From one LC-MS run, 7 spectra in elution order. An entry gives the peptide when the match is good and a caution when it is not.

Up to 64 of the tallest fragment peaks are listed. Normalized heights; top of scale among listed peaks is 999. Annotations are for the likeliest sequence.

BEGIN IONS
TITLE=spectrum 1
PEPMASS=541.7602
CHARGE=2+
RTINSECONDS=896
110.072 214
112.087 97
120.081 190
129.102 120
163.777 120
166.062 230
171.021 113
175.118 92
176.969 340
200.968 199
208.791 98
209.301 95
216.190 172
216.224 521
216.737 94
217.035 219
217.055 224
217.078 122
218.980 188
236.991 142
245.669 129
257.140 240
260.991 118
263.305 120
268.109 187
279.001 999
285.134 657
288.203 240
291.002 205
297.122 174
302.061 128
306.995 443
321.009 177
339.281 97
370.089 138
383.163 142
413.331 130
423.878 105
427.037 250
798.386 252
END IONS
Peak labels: -
Possible peptides: unassigned

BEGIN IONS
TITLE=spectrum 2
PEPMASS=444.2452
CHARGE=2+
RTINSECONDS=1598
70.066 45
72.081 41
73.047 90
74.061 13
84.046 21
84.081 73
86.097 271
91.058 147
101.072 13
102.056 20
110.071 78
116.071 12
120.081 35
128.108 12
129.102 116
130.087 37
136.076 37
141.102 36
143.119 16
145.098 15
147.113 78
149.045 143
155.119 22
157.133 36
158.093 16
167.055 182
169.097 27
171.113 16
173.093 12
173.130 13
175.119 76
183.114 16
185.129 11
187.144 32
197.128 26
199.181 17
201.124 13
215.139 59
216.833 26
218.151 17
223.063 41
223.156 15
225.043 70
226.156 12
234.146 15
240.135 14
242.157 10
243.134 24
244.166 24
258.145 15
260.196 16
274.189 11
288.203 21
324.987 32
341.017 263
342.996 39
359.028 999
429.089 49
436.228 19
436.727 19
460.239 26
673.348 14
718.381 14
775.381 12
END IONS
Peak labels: 86.097 imm. L/I, 129.102 y1-H2O, 147.113 y1, 84.081 imm. K-NH3, 215.139 b2, 70.066 imm. P, 72.081 imm. V, 130.087 y1-NH3, 187.144 a2, 197.128 b2-H2O, 460.239 y4, 84.046 imm. E-H2O, 102.056 imm. E, 234.146 y2, 673.348 y6, 74.061 imm. T
Possible peptides:
1) ITVNPESK 0.55

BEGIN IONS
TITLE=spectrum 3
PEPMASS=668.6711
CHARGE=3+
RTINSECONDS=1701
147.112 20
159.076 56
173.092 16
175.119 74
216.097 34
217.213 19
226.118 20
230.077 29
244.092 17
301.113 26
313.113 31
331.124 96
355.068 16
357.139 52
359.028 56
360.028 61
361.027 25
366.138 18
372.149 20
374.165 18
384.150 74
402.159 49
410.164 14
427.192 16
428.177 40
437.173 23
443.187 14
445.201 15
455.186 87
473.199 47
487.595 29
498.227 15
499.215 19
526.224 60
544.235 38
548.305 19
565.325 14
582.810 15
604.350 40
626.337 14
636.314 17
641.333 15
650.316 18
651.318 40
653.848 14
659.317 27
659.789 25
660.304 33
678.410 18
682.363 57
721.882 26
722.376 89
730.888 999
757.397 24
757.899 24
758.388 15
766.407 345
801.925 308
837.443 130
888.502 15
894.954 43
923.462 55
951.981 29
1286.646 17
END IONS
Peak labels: -
Possible peptides: unidentified

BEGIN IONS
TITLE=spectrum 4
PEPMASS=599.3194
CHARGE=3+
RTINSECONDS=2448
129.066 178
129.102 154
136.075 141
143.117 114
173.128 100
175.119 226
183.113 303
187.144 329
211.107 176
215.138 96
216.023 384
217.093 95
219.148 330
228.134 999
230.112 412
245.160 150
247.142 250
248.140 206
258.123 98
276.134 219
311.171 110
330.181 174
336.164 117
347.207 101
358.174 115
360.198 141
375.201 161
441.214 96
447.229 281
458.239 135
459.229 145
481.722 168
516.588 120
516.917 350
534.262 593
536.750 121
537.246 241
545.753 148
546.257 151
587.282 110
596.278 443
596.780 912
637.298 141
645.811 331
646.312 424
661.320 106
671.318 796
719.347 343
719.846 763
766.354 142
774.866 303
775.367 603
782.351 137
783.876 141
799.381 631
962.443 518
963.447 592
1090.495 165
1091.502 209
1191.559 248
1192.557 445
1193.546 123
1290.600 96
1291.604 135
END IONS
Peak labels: -
Possible peptides: unidentified
Several fragments fit a peptide of similar m/z: GAVQFVTQYQHSSGQR, charge 3, m/z 598.30; its peaks: 129.066 b2, 175.119 y1, 228.134 b3, 360.198 y3, 447.229 y4, 534.262 y5, 671.318 y6, 799.381 y7, 962.443 y8, 1090.495 y9

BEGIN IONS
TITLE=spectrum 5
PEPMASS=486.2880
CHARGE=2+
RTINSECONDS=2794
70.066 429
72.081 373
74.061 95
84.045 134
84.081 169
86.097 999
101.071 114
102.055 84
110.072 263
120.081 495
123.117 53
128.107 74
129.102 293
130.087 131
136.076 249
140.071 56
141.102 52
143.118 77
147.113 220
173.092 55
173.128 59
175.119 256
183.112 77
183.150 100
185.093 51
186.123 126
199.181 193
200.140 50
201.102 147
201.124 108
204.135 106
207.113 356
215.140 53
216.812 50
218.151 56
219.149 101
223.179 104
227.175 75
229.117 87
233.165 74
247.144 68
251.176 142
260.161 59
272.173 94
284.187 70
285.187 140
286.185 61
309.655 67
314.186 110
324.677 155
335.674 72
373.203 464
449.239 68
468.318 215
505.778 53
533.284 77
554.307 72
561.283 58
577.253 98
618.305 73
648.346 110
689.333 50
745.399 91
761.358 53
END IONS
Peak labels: -
Possible peptides: not identified

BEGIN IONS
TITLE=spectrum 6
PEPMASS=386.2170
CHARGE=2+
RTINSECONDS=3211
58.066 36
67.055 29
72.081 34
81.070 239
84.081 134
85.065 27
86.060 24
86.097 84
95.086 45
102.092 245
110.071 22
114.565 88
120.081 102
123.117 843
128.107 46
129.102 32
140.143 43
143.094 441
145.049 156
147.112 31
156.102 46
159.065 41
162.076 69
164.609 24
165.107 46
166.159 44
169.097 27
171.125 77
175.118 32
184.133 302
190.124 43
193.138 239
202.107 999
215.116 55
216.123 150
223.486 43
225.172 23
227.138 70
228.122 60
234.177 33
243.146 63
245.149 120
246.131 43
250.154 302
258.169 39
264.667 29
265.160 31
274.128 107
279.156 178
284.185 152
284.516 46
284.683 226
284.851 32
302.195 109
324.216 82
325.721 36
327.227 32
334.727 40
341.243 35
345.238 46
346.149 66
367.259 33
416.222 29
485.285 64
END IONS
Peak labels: -
Possible peptides: no peptide assigned

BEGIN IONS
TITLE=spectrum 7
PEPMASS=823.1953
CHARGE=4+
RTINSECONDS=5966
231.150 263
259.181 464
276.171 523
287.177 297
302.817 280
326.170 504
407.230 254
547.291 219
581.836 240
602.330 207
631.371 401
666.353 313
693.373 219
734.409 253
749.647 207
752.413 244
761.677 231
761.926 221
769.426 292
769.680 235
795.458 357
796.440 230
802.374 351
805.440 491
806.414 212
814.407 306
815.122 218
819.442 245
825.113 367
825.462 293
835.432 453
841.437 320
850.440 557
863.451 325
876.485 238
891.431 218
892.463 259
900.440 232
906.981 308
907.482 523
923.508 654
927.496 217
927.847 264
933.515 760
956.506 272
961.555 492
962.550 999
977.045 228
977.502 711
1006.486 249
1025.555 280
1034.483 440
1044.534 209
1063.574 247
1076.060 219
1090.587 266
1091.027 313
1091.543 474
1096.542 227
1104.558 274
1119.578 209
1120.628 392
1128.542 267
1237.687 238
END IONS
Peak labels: -
Possible peptides: unknown

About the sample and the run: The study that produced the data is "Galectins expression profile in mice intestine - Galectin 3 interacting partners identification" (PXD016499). The sample was taken from Mus musculus. The sample: strain: C57BL/6; material: jejunum enterocytes. The sample was digested using trypsin. Which fragmentation method? HCD.